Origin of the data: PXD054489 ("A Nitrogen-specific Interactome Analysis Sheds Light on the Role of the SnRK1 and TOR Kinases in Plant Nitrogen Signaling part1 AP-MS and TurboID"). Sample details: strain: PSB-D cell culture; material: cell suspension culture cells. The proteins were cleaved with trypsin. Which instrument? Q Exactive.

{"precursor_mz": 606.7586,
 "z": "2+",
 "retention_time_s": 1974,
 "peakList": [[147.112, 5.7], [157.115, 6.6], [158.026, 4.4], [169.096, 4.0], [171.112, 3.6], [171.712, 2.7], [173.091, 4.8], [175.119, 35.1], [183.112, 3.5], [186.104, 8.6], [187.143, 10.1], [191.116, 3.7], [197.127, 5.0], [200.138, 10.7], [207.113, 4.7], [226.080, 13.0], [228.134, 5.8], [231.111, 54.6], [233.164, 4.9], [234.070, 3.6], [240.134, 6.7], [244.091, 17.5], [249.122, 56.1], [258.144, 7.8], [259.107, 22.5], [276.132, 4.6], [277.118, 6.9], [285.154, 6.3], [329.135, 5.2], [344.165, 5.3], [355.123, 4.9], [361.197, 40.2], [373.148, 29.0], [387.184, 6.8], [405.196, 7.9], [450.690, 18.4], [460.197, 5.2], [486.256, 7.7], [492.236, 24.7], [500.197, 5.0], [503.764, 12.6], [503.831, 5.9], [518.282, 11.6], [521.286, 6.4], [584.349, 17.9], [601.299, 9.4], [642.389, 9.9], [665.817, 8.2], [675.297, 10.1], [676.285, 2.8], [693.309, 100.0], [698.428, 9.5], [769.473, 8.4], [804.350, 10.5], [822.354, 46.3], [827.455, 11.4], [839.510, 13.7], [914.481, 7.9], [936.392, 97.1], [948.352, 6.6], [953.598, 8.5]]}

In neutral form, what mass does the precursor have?
Take the m/z, subtract 1.00728, multiply what remains by 2, and you get 1211.503 Da.

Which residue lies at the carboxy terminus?
R (arginine).

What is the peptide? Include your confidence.
1. EFNESNMWR 0.99

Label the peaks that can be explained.
175.119 (y1) | 226.080 (internal-NE-H2O) | 244.091 (internal-NE) | 249.122 (a2) | 259.107 (b2-H2O) | 277.118 (b2) | 344.165 (y2-NH3) | 361.197 (y2) | 373.148 (b3-H2O) | 492.236 (y3) | 675.297 (y5-H2O) | 676.285 (y5-NH3) | 693.309 (y5) | 804.350 (y6-H2O) | 822.354 (y6) | 936.392 (y7)

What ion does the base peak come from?
The peak at m/z 693.309 is y5: the last 5 residues (SNMWR), charge 1+.

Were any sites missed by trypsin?
Missed sites: 0.

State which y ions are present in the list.
y1, y2, y3, y5, y6 and y7.

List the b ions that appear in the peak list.
b2.